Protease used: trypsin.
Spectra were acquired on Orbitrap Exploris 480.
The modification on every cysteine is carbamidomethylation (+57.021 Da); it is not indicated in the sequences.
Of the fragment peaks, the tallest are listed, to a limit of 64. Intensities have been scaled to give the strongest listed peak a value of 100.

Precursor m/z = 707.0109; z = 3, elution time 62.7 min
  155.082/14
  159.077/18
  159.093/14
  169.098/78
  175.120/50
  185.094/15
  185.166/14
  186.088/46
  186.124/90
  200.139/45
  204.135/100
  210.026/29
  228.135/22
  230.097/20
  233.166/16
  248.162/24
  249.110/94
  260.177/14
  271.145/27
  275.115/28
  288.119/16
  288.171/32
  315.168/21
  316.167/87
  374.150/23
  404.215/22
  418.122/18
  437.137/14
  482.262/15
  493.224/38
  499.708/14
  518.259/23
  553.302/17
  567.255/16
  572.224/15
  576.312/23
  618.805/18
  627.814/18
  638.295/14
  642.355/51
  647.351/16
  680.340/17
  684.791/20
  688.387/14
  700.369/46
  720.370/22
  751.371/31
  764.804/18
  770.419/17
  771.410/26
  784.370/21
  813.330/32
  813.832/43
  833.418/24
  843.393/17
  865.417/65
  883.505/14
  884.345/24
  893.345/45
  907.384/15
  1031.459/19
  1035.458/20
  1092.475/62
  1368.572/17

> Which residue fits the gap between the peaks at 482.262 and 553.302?
The difference is 71.040, which corresponds to alanine (A), residue mass 71.037.

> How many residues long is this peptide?
The peptide has 20 residues.

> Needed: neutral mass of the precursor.
2118.011 Da [(m/z − 1.00728) × 3].

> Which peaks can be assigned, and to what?
y2 248.162, y4 482.262, y5 553.302, y6 700.369, y7 771.410, y12^2 627.814, b2 228.135, b3 315.168, b5 567.255, b6 680.340, b7 751.371, b8 865.417, y12-H2O^2 618.805, a2 200.139

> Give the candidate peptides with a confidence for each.
NLSDHLANPGTNNAFAYATK, 99%